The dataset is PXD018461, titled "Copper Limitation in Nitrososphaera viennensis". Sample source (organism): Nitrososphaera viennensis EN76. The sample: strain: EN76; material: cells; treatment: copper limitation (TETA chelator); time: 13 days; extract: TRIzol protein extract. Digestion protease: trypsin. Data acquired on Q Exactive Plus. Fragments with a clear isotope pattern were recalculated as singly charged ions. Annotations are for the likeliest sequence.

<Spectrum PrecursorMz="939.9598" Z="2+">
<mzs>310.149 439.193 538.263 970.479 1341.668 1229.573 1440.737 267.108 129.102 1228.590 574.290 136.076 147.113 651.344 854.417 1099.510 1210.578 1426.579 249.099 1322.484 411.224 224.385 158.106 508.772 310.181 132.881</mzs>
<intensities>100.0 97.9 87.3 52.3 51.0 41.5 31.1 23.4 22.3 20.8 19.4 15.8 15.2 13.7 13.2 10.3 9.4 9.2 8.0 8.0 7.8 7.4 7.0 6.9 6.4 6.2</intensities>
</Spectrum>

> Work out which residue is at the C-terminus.
Lysine (K).

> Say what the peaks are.
mz,ion
147.113,y1+
310.181,y2+
411.224,y3+
574.290,y4+
970.479,y8+
1099.510,y9+
1228.590,y10+
1341.668,y11+
1440.737,y12+
310.149,b3+
439.193,b4+
538.263,b5+
651.344,b6+
129.102,y1-H2O+
1210.578,y10-H2O+
249.099,int. HE-H2O
267.108,int. HE
136.076,Y immonium

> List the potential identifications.
TAHEVIEEPDAIYTYK (0.99)